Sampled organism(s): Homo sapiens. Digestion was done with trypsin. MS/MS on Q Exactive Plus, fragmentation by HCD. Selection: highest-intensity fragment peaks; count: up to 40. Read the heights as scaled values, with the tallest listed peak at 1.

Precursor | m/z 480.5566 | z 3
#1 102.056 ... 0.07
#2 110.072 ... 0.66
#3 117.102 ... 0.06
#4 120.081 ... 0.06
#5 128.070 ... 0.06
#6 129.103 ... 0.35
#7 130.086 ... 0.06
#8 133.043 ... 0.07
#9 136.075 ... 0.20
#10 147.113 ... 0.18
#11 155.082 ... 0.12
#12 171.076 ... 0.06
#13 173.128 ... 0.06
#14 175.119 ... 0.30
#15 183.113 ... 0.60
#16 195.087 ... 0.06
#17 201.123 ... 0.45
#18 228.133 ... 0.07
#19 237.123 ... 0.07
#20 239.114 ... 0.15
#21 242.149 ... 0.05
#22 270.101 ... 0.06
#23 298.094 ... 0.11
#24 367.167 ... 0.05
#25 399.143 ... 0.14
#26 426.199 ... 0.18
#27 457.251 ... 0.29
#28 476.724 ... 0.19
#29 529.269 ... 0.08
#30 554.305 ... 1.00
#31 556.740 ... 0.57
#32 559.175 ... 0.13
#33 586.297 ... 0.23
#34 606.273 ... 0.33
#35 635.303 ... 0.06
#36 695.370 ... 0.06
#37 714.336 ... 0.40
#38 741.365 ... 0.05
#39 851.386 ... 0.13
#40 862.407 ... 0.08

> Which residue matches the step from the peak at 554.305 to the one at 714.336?
The interval measures 160.031 and matches cysteine (C) with carbamidomethylation, residue mass 160.031.

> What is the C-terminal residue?
Residue: arginine (R).

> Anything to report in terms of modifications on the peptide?
Yes, it carries carbamidomethylation on C4 and carbamidomethylation on C7.

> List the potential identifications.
{"EVVC(+57.02)THC(+57.02)PPGQR": 0.99}

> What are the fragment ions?
554.305 = y5 | 110.072 = H immonium | 556.740 = y9++ | 201.123 = a2 | 714.336 = y6 | 606.273 = y10++ | 175.119 = y1 | 457.251 = y4 | 476.724 = y8++ | 426.199 = y7++ | 239.114 = internal TH | 399.143 = internal C(+57.02)TH | 851.386 = y7 | 559.175 = internal C(+57.02)THC(+57.02) | 155.082 = internal PG | 298.094 = internal HC(+57.02) | 102.056 = a1 | 133.043 = C(cam) immonium | 270.101 = internal HC(+57.02)-CO

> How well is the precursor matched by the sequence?
The m/z should be 480.5555 in theory, so the error is +2.4 ppm.

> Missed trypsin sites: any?
There are none.

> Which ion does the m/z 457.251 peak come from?
m/z: 457.251 | Ion: y4 | Description: the last 4 residues (PGQR), charge 1+

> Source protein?
Laminin subunit gamma-3 (LAMC3, Q9Y6N6), residues 771 to 782.